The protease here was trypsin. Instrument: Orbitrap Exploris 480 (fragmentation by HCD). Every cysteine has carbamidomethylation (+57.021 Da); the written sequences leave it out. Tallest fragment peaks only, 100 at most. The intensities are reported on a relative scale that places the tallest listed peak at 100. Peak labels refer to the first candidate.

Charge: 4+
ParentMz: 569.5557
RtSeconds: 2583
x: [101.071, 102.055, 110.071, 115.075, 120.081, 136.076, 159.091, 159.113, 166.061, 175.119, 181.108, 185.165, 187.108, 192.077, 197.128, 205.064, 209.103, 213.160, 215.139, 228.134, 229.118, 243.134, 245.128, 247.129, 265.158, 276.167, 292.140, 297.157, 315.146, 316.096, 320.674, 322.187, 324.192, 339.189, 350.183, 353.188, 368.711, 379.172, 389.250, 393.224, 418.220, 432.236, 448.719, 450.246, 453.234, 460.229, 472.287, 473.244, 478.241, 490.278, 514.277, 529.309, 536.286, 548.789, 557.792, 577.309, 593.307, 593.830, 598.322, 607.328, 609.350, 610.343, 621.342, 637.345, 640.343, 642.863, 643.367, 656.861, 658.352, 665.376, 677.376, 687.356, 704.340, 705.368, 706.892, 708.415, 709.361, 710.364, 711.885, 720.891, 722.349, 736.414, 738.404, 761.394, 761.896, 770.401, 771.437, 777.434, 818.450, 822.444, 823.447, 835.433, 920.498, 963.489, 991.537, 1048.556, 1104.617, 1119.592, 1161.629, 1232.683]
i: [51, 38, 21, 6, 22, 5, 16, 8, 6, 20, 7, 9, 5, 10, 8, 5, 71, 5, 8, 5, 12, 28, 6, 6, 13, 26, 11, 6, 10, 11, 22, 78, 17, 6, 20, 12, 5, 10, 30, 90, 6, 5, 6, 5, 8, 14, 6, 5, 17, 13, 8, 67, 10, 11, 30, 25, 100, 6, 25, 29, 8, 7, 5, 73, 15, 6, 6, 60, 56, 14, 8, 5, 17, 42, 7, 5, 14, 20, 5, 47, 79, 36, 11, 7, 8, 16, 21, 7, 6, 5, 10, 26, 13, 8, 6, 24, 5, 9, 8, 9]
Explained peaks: y1 (175.119), y2 (276.167), y3 (389.250), y4 (536.286), y5 (593.307), y5^2 (297.157), y6 (722.349), y7 (835.433), y7^2 (418.220), y8 (963.489), y10 (1161.629), y14^2 (770.401), b2 (209.103), b3 (322.187), b4 (393.224), b5 (490.278), b6 (637.345), b7 (736.414), b7^2 (368.711), b10^2 (514.277), b11^2 (557.792), b12^2 (607.328), b13^2 (656.861), b14^2 (720.891), b15^2 (777.434), y4-CH4SO (472.287), y5-CH4SO (529.309), y5-CH4SO^2 (265.158), y6-CH4SO (658.352), y6-H2O (704.340), y7-CH4SO (771.437), y8-H2O^2 (473.244), y14-CH4SO^2 (738.404), y14-H2O^2 (761.394), b11-H2O^2 (548.789), b12-H2O^2 (598.322), b14-H2O^2 (711.885), a2 (181.108), a6 (609.350), a7 (708.415), internal SV-CO (159.113), internal SV (187.108), internal VP (197.128), internal GM[+15.9949] (205.064), internal LT (215.139), internal VQ (228.134), internal IE (243.134), internal PF (245.128), internal PGH (292.140), internal PGHS (379.172), internal PGHSV (478.241), internal PGHSVV (577.309), Q immonium (101.071), E immonium (102.055), H immonium (110.071), F immonium (120.081), y14-H2O^2 13C (761.896)
Peptide call: AHLAPFVPGHSVVQIEGM[+15.9949]LTR (confidence 0.99)
PTMs: oxidation on M18
Elemental formula: C102H163N29O28S
Mass error: -0.3 ppm
Intensity explained: 76%
Bond coverage: 17 of 20
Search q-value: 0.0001
Precursor neutral mass: 2274.194 Da
Order taken from the database: A1-H2, P8-H10